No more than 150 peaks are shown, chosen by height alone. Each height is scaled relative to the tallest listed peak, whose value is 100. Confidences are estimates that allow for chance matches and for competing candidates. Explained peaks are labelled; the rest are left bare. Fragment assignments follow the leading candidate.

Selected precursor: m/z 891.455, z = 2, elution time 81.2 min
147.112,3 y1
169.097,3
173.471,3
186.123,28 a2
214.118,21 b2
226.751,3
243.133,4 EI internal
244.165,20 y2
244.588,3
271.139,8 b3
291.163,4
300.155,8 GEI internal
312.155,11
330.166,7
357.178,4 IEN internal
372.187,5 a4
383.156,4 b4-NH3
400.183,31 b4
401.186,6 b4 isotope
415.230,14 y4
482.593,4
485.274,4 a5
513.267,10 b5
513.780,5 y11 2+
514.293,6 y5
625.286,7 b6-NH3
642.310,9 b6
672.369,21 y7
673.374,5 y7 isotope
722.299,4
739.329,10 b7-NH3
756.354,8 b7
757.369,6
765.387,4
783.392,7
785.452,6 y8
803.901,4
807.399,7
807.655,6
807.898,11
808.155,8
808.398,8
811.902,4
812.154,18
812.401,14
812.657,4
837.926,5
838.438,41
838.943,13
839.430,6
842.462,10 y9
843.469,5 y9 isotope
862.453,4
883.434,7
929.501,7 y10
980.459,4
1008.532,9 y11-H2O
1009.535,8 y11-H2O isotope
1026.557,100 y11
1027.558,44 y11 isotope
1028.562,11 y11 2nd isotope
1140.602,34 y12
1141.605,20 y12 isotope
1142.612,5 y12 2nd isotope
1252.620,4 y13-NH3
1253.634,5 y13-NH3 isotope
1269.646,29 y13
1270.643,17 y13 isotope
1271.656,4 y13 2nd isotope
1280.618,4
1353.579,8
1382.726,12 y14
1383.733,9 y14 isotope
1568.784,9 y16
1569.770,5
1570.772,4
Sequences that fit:
1. NVGEIENPSGLGTVGNPK, probability 0.99
PTMs: none
Share of listed intensity explained: 71%
From protein: Fe-S cluster assembly scaffold protein NifU (nifU, A0A3E2VE29)
Position in protein: 15-32
Measured neutral mass: 1780.895 Da

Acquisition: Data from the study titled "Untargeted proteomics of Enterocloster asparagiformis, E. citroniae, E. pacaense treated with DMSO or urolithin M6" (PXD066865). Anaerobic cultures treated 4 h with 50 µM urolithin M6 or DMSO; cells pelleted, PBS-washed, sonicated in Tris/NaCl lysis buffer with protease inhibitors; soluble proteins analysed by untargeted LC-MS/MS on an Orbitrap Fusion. Sample conditions: material: cell lysate; treatment: vehicle (DMSO); time: 4 h. Cleaved with trypsin. Instrument used: Orbitrap Fusion.